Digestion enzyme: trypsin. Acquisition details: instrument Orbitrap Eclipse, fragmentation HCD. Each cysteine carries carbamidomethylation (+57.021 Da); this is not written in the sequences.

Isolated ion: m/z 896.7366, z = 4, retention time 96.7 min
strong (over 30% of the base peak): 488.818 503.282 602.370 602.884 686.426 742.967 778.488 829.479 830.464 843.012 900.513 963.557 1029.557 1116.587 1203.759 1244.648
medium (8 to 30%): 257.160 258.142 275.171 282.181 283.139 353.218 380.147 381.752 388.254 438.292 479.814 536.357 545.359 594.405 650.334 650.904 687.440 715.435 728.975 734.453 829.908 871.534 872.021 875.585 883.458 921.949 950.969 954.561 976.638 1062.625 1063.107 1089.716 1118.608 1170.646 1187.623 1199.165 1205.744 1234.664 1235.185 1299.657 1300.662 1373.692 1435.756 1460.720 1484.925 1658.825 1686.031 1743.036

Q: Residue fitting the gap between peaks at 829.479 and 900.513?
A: Peak-to-peak difference 71.034; matches alanine (A), residue mass 71.037.

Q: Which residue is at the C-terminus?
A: The residue is lysine (K).

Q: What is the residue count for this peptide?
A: Length: 35 residues.

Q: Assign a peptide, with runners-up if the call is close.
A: RKPVLPALTINPAIAEGPSPTSEGASEANLVDLQK
Probability correct: 99%

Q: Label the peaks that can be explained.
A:
* 503.282 = y4
* 686.426 = b13^2+
* 1116.587 = y10
* 900.513 = y8
* 829.479 = y7
* 1244.648 = y12
* 963.557 = b19^2+
* 742.967 = b14^2+
* 1203.759 = b11
* 843.012 = b16^2+
* 488.818 = b9^2+
* 1029.557 = y9
* 778.488 = b15^2+
* 545.359 = b10^2+
* 829.908 = y16^2+
* 1089.716 = b10
* 594.405 = b5
* 388.254 = y3
* 479.814 = b9-H2O^2+
* 715.435 = y6
* 1187.623 = y11
* 536.357 = b10-H2O^2+
* 282.181 = internal LPA
* 438.292 = b8^2+
* 976.638 = b9
* 954.561 = b19-H2O^2+
* 275.171 = y2
* 1062.625 = b21^2+
* 258.142 = y2-NH3
* 1170.646 = b23^2+
* 875.585 = b8
* 1460.720 = y14
* 1373.692 = y13
* 921.949 = y18^2+
* 650.904 = b12^2+
* 734.453 = b14-NH3^2+
* 1484.925 = b14
* 257.160 = y2-H2O
* 1234.664 = b25^2+
* 1658.825 = y16
* 1199.165 = b24^2+
* 283.139 = internal NPA
* 381.752 = b7^2+
* 353.218 = internal PAIA

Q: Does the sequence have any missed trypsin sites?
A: 1 missed: after R1.